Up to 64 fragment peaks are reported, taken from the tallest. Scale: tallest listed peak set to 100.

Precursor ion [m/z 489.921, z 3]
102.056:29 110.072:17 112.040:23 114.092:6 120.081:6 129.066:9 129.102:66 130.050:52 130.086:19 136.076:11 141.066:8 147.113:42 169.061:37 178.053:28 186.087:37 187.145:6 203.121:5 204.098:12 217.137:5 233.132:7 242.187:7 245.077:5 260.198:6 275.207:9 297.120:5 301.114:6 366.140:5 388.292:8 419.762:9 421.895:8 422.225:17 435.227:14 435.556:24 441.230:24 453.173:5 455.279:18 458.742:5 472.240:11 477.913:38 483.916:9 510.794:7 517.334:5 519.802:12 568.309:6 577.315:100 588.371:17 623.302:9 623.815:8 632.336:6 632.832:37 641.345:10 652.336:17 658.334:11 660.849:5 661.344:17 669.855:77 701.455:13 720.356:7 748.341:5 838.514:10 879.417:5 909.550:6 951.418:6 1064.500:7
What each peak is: {"a1": 102.056, "imm H": 110.072, "y1-18": 129.102, "b1": 130.050, "y1-17": 130.086, "y1": 147.113, "b2-18": 169.061, "int. GQ": 186.087, "int. LK": 242.187, "int. DE": 245.077, "y2": 275.207, "b3-18": 297.120, "int. GQD": 301.114, "y3": 388.292, "y7^2": 419.762, "int. DEAH": 453.173, "y8^2": 455.279, "p-18^3": 483.916, "y9-18^2": 510.794, "y4": 517.334, "y9^2": 519.802, "y10-18^2": 568.309, "y10^2": 577.315, "y5": 588.371, "y11-18^2": 632.336, "y11-17^2": 632.832, "y11^2": 641.345, "y12-18^2": 660.849, "y12-17^2": 661.344, "y12^2": 669.855, "y6": 701.455, "y7": 838.514, "y8": 909.550, "b9": 951.418}
Assignment: (ac)-SGQDEAHLAELKK
Match confidence: almost certain
Molecular formula: C62H102N18O23
Calculated monoisotopic mass: 1466.7365 Da
Matched intensity: 67%
Bonds covered: 12 of 12
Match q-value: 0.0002
Precursor neutral mass: 1466.741 Da

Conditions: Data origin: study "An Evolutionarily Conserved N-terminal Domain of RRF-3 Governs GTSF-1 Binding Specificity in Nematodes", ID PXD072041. Organisms in this study: Caenorhabditis briggsae and Pristionchus pacificus. Protease: trypsin. Spectra were recorded on Q Exactive Plus using HCD fragmentation.